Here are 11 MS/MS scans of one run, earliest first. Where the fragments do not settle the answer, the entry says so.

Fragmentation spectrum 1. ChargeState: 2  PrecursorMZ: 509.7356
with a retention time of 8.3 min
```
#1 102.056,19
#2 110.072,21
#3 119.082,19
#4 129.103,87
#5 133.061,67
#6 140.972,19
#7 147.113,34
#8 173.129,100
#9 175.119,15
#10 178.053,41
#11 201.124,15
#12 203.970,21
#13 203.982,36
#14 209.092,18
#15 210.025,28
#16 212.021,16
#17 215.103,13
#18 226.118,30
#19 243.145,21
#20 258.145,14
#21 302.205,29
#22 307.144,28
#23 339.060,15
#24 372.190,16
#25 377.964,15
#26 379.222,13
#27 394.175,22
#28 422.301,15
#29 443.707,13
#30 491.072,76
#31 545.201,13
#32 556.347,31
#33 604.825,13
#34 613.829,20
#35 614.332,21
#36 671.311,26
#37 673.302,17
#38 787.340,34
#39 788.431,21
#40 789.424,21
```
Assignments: y1 133.061 | b2 243.145 | b3 372.190 | b6 673.302 | b7 787.340 | b7(2+) 394.175 | b8(2+) 443.707 | y2-NH3 215.103 | b2-NH3 226.118 | immonium E 102.056
Shortlist: {"NKEGPM(+15.99)NVN": 0.99}
PTMs: oxidation on M6; Molecular formula: C40H67N13O16S; Error: +1.7 ppm; Cleavages seen: 5 of 8; From protein: Myeloid cell nuclear differentiation antigen (MNDA, P41218); Position in protein: 399-407; Protein's organism: Homo sapiens

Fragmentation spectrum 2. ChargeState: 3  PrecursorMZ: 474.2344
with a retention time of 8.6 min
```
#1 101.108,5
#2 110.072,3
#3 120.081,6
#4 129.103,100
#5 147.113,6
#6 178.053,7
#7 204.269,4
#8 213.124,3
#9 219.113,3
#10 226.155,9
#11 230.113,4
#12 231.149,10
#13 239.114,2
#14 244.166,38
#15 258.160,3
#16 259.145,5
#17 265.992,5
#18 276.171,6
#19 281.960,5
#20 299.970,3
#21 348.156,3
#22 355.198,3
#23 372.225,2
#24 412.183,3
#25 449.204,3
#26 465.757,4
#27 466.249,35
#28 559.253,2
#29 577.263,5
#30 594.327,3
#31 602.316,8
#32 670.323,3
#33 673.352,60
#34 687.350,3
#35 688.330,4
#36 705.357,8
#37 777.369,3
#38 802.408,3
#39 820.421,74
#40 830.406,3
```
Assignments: y1 147.113 | y5 670.323 | b2 239.114 | y1-H2O 129.103 | b8-NH3(2+) 449.204 | immonium K 101.108 | immonium H 110.072
Shortlist: {"THTGEKPYVC(+57.02)TK": 0.90}
PTMs: carbamidomethylation on C10; Molecular formula: C61H97N17O20S; Error: -0.2 ppm; Cleavages seen: 3 of 11; From protein: Zinc finger and SCAN domain-containing protein 21 (ZSCAN21, Q9Y5A6); Position in protein: 298-309; Protein's organism: Homo sapiens
Probably mixed in: KFAETQPK, charge 2, m/z 474.76; its peaks: y2 244.166 | b2 276.171 | y3 372.225 | y5 602.316 | y6 673.352 | b6 705.357 | b7 802.408 | y7 820.421

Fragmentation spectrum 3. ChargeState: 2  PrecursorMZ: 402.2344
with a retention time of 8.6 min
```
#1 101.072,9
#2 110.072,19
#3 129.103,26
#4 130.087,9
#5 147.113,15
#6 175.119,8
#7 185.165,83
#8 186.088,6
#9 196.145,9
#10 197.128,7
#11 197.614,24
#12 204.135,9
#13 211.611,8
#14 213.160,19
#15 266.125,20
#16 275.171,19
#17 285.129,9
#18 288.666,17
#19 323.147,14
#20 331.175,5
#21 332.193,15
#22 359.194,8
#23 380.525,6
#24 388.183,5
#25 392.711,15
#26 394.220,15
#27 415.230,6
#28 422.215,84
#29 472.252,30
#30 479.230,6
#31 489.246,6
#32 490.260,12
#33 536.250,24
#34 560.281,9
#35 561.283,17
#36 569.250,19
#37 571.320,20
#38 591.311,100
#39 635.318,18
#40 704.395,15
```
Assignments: y1 147.113 | y2 204.135 | y3 275.171 | y5 490.260 | y6 591.311 | y7 704.395 | b2 213.160 | y1-H2O 129.103 | y1-NH3 130.087 | y5-H2O 472.252 | a2 185.165 | internal TSQA 388.183 | immonium Q 101.072
Shortlist: {"VITSQAGK": 0.99}
PTMs: none; Molecular formula: C34H62N10O12; Error: -0.8 ppm; Cleavages seen: 6 of 7; From protein: Myocyte-specific enhancer factor 2D (MEF2D, Q14814); Position in protein: 272-279; Protein's organism: Homo sapiens

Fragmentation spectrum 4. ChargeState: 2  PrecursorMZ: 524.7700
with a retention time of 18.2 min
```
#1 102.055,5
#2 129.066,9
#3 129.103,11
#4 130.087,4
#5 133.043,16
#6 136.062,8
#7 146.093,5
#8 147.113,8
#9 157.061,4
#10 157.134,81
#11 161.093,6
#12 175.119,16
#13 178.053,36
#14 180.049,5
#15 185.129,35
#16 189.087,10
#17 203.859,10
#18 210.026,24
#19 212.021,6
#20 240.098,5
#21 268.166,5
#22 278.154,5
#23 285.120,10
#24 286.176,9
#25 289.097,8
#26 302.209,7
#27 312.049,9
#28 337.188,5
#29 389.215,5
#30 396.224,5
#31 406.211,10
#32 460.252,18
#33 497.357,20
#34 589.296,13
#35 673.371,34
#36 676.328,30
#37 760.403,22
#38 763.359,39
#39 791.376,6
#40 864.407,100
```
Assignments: y1 175.119 | y3 389.215 | y4 460.252 | y5 589.296 | y6 676.328 | y7 763.359 | y8 864.407 | b2 185.129 | b3 286.176 | b3-H2O 268.166 | a2 157.134 | internal TS-CO 161.093 | internal TS 189.087 | immonium E 102.055
Shortlist: {"AITSSEAVDR": 0.99}
PTMs: none; Molecular formula: C42H73N13O18; Error: +5.5 ppm; Cleavages seen: 7 of 9; From protein: RNA-binding protein 48 (RBM48, Q5RL73); Position in protein: 264-273; Protein's organism: Homo sapiens
Probably mixed in: AGC(+57.02)SPAVQMK, charge 2, m/z 524.75; its peaks: b2 129.066 | y1 147.113 | y2 278.154 | b3 289.097 | y3 406.211 | y6 673.371 | y7 760.403

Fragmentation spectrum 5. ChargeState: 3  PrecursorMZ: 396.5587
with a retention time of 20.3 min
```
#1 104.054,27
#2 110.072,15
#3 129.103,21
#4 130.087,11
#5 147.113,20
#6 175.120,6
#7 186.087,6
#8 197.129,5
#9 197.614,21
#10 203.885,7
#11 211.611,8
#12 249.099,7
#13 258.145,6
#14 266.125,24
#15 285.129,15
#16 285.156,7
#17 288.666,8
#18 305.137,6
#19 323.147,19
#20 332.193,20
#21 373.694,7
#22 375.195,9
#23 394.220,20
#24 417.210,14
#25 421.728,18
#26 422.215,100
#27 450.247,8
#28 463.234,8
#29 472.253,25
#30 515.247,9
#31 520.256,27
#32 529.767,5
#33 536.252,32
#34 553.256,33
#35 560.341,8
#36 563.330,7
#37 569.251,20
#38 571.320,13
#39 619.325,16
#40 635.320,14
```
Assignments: y1 147.113 | y5 560.341 | b2 258.145 | b4 515.247 | y1-H2O 129.103 | y1-NH3 130.087
Shortlist: {"KEQELTQAIK": 0.90}
PTMs: none; Molecular formula: C51H90N14O18; Error: -1.2 ppm; Cleavages seen: 4 of 9; From protein: ESF1 homolog (ESF1, Q9H501); Position in protein: 800-809; Protein's organism: Homo sapiens

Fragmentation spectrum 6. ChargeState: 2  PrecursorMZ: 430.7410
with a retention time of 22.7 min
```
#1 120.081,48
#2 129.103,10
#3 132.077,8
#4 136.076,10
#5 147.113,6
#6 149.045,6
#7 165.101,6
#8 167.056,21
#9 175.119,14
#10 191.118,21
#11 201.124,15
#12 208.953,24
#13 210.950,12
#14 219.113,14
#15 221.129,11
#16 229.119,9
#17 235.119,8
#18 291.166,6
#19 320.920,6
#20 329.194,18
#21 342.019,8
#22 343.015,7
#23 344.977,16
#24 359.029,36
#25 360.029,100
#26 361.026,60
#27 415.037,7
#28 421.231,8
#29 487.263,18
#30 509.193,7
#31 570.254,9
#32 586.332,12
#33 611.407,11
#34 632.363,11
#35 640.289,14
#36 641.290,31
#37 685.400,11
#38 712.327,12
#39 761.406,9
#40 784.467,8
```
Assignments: y1 147.113 | y3 291.166 | y6 632.363 | y7 761.406 | b2 229.119 | y1-H2O 129.103 | a2 201.124
Shortlist: {"VEEVLSGK": 0.90}
PTMs: none; Molecular formula: C37H65N9O14; Error: +2.7 ppm; Cleavages seen: 4 of 7; From protein: Fatty acyl-CoA reductase 1 (FAR1, Q8WVX9); Position in protein: 56-63; Protein's organism: Homo sapiens
Probably mixed in: NC(+57.02)PHVVVGTPGR, charge 3, m/z 431.56; its peaks: y1 175.119 | y3 329.194 | y5 487.263 | b4 509.193 | y6 586.332 | y7 685.400 | y8 784.467

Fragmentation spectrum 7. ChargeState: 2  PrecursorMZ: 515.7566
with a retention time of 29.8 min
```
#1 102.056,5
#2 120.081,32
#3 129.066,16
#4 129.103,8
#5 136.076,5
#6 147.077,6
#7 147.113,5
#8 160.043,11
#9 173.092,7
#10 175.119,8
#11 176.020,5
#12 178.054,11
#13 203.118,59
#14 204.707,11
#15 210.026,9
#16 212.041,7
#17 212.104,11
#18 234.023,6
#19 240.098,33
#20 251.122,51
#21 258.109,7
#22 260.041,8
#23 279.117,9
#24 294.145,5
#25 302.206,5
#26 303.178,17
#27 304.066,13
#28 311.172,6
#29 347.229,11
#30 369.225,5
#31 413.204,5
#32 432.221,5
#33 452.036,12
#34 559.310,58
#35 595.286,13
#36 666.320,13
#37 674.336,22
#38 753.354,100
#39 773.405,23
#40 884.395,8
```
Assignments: y1 147.113 | y3 347.229 | y5 559.310 | y6 674.336 | y7 773.405 | b2 258.109 | b8 884.395 | y1-H2O 129.103 | b2-H2O 240.098 | a1 102.056 | internal PDSL 413.204
Shortlist: {"EQVDPDSLK": 0.99}
PTMs: none; Molecular formula: C43H71N11O18; Error: +0.8 ppm; Cleavages seen: 5 of 8; From protein: Schlafen family member 13 (SLFN13, Q68D06); Position in protein: 262-270; Protein's organism: Homo sapiens

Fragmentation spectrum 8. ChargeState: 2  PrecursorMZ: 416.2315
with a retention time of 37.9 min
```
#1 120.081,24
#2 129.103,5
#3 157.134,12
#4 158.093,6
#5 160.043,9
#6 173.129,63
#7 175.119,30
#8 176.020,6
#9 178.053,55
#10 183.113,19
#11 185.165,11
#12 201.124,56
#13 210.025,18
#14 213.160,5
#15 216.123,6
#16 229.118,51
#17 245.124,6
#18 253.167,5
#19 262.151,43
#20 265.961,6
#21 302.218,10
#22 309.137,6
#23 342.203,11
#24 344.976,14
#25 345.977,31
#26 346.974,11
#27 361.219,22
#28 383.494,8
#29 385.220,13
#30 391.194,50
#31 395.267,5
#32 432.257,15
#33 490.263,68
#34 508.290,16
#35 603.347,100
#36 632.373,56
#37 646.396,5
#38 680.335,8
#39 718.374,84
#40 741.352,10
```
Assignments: y1 175.119 | y2 262.151 | y3 391.194 | y4 490.263 | y5 603.347 | y6 718.374 | b2 229.118 | b3 342.203 | y1-NH3 158.093 | y2-NH3 245.124 | a2 201.124 | internal LV-CO 185.165 | internal LV 213.160
Shortlist: {"LDLVESR": 0.99}
PTMs: none; Molecular formula: C35H62N10O13; Error: -1.6 ppm; Cleavages seen: 6 of 6; From protein: Homeobox protein unc-4 homolog (UNCX, A6NJT0); Position in protein: 142-148; Protein's organism: Homo sapiens

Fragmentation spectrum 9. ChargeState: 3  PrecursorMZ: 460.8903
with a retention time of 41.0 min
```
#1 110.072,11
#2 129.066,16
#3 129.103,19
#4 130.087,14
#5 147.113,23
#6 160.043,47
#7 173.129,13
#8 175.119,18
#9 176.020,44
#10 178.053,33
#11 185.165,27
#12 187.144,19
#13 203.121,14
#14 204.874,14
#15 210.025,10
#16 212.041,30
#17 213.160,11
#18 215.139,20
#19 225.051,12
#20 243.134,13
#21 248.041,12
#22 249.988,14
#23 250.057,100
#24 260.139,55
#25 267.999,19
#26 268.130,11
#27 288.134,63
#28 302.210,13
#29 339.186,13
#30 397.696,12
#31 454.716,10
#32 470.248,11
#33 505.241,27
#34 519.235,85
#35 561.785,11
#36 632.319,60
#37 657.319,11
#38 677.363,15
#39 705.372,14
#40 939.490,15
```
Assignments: y1 147.113 | y5 657.319 | y6(2+) 397.696 | y7(2+) 454.716 | y8(2+) 505.241 | y9(2+) 561.785 | y1-H2O 129.103 | y1-NH3 130.087 | immonium H 110.072
Shortlist: {"NGSLTNHFSFEK": 0.90}
PTMs: none; Molecular formula: C61H89N17O20; Error: +1.5 ppm; Cleavages seen: 6 of 11; From protein: Trifunctional purine biosynthetic protein adenosine-3 (GART, P22102); Position in protein: 794-805; Protein's organism: Homo sapiens

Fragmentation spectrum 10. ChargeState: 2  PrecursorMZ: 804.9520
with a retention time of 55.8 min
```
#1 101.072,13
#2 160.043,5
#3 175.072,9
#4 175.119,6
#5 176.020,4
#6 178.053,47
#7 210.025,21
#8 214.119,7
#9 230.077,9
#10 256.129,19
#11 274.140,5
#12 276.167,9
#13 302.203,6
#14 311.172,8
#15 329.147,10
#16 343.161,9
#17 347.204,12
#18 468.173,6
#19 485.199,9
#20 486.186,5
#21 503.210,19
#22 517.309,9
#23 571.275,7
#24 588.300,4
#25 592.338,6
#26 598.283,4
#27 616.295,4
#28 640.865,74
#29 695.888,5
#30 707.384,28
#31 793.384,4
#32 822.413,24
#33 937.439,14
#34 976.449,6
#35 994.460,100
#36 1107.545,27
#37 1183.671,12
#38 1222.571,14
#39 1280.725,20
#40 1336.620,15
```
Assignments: y10 1183.671 | y10(2+) 592.338 | y11 1280.725 | y11(2+) 640.865 | y12-H2O(2+) 695.888 | b3-H2O 311.172 | immonium Q 101.072
Shortlist: {"LSQPPLEQTQLQVK": 0.60, "other": 0.40}

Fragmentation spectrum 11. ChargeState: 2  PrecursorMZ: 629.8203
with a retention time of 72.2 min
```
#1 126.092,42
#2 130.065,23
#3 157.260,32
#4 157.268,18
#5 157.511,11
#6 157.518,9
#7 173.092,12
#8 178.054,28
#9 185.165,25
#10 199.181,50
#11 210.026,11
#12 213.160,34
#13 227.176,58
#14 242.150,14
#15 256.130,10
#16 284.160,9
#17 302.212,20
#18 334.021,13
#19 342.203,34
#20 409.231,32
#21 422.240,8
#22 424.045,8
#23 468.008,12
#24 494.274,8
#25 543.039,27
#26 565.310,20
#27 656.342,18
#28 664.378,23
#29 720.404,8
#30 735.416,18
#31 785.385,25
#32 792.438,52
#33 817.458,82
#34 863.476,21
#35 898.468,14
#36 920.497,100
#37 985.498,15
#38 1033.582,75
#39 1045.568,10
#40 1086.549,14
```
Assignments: y3 422.240 | y5 656.342 | y6 785.385 | y7 898.468 | y8 985.498 | y9 1086.549 | b2 173.092 | b3-H2O 256.130
Shortlist: {"ATTSLESFFQK": 0.90}
PTMs: none; Molecular formula: C57H87N13O19; Error: +1.5 ppm; Cleavages seen: 6 of 10; From protein: DNA polymerase eta (POLH, Q9Y253); Position in protein: 476-486; Protein's organism: Homo sapiens
Probably mixed in: LLLGAGAVAYGVR, charge 2, m/z 630.38; its peaks: b2 227.176 | y4 494.274 | y5 565.310 | y6 664.378 | y7 735.416 | y8 792.438 | y9 863.476 | y10 920.497 | y11 1033.582

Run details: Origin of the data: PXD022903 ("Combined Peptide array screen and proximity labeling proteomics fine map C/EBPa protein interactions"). The biological source of the sample is Homo sapiens. Sample details: strain: NB4; material: cells; extract: neutravidin pulldown of biotinylated proteins; method: BioID, label-free DDA, Q Exactive HF-X. Proteins were cut into peptides with trypsin. Ion dissociation was performed by HCD.